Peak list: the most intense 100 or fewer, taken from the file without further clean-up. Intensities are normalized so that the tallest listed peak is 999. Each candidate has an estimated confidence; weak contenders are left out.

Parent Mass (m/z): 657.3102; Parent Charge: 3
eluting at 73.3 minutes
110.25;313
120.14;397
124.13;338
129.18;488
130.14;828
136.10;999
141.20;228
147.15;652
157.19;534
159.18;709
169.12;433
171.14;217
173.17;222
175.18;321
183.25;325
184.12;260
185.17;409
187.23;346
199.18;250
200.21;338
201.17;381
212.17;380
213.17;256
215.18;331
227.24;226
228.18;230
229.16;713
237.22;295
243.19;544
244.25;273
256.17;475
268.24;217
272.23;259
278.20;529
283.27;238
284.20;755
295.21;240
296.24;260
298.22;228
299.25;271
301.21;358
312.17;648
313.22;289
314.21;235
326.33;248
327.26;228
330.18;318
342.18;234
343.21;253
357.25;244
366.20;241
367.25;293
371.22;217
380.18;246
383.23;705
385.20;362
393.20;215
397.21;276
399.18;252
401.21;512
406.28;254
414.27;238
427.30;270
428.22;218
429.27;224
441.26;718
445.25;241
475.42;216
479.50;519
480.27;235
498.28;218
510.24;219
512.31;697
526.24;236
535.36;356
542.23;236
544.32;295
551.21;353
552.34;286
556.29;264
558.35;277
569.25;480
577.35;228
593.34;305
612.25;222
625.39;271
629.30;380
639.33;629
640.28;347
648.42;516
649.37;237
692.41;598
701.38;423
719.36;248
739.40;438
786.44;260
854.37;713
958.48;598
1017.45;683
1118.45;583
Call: NNTAPAPWTYDNIAYMK 0.99
Modifications: none
Formula: C89H128N22O27S
Calculated mass: 1968.9040 Da
Bond coverage: 14 of 16
Order not shown by the fragments: P7-W8
Fragment ions:
imm Y	136.10
y3	441.26
y7	854.37
b2	229.16
imm W	159.18
b4-H2O	383.23
y4	512.31
y8	1017.45
y1	147.15
b3-H2O	312.17
y9	1118.45
y2	278.20
b4	401.21
y1-H2O	129.18
b6	569.25
y6	739.40
y11++	701.38
a2	201.17
b3	330.18
y5	625.39
b5	498.28

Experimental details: Species of origin: Salmonella phage SPN3US. Sample conditions: material: cells; medium: M9CA medium with glucose. For digestion, trypsin was used. Measured on Orbitrap Fusion Lumos. Low-resolution MS/MS; allow 0.5 m/z on fragment masses.